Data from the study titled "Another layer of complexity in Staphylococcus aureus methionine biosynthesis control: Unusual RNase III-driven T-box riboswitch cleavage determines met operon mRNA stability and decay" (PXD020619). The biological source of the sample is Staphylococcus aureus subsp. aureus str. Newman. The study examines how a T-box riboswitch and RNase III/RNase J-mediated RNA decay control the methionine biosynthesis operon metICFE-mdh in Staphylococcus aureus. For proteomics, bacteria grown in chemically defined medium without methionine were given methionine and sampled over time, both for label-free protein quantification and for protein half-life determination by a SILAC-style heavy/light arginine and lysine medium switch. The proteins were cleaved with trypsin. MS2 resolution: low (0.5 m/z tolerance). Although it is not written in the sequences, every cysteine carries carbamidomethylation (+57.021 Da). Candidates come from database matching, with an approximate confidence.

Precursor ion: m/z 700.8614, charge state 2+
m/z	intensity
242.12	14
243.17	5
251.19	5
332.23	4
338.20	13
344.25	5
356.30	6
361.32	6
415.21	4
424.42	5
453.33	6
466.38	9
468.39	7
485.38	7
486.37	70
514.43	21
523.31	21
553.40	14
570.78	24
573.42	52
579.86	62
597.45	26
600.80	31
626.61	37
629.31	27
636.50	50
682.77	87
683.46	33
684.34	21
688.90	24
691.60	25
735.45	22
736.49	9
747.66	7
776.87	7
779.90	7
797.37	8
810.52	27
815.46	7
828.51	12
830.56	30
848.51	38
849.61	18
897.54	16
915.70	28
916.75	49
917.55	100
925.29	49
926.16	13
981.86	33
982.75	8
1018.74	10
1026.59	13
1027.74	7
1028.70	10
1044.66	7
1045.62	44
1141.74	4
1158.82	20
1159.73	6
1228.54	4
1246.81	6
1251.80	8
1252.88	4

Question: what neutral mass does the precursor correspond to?
Multiplying (m/z − 1.00728) by 2 gives a neutral mass of 1399.708 Da.

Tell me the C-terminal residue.
It is lysine (K).

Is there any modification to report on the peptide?
Yes (a heavy SILAC label on K12).

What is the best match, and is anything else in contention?
#1 EIIQSQESPFSK(+8) 99%

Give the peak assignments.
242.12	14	y2
243.17	5	unassigned
251.19	5	unassigned
332.23	4	unassigned
338.20	13	b3-H2O
344.25	5	unassigned
356.30	6	b3
361.32	6	unassigned
415.21	4	unassigned
424.42	5	unassigned
453.33	6	unassigned
466.38	9	b4-H2O
468.39	7	y4-H2O
485.38	7	unassigned
486.37	70	y4
514.43	21	y9-H2O++
523.31	21	y9++
553.40	14	b5-H2O
570.78	24	unassigned
573.42	52	y5
579.86	62	y10++
597.45	26	unassigned
600.80	31	unassigned
626.61	37	unassigned
629.31	27	unassigned
636.50	50	y11++
682.77	87	unassigned
683.46	33	unassigned
684.34	21	unassigned
688.90	24	unassigned
691.60	25	unassigned
735.45	22	unassigned
736.49	9	unassigned
747.66	7	unassigned
776.87	7	unassigned
779.90	7	unassigned
797.37	8	unassigned
810.52	27	b7-H2O
815.46	7	unassigned
828.51	12	b7
830.56	30	y7
848.51	38	unassigned
849.61	18	unassigned
897.54	16	b8-H2O
915.70	28	unassigned
916.75	49	unassigned
917.55	100	y8
925.29	49	unassigned
926.16	13	unassigned
981.86	33	unassigned
982.75	8	unassigned
1018.74	10	unassigned
1026.59	13	unassigned
1027.74	7	unassigned
1028.70	10	unassigned
1044.66	7	unassigned
1045.62	44	y9
1141.74	4	unassigned
1158.82	20	y10
1159.73	6	unassigned
1228.54	4	b11-H2O
1246.81	6	b11
1251.80	8	unassigned
1252.88	4	unassigned

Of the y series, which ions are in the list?
y2, y4, y5, y7, y8, y9, y10 and y11.